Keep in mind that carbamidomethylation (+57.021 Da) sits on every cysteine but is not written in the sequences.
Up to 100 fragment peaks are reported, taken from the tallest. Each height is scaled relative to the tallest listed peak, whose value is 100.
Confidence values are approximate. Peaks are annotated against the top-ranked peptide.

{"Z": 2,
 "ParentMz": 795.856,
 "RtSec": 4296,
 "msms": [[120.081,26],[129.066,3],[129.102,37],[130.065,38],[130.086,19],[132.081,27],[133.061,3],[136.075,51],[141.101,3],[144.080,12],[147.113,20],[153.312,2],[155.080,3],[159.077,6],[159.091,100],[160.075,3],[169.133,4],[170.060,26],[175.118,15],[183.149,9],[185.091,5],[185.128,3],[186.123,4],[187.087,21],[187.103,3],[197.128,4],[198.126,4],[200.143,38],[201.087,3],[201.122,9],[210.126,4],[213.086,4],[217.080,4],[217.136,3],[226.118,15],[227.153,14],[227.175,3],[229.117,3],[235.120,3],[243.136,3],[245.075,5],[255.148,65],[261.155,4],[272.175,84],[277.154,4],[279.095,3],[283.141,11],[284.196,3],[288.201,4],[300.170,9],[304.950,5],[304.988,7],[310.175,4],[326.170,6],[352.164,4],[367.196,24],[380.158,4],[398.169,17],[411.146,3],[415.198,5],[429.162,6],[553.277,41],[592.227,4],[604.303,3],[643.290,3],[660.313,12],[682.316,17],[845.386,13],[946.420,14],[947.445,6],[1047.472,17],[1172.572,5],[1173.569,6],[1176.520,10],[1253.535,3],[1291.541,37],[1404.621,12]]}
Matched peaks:
  129.102 y1-H2O
  130.086 y1-NH3
  136.075 imm(Y)
  147.113 y1
  159.091 imm(W)
  201.122 int LD-CO
  217.080 int DE-CO
  229.117 int LD
  245.075 int DE
  272.175 a2
  300.170 b2
  310.175 y2
  367.196 y3
  415.198 b3
  553.277 y4
  682.316 y5
  845.386 y6
  946.420 y7
  1047.472 y8
  1176.520 y9
  1291.541 y10
  1404.621 y11
Peptide candidates: {"WLDETTYEWGYK": "99%"}
Formula: C76H99N15O23
Explained intensity: 52%
Bond coverage: 11 of 11

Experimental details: The sample derives from Mus musculus. Sample details: material: male germ cells; fraction: fraction 2. Cleaved with trypsin. Acquisition details: instrument Q Exactive HF, fragmentation HCD.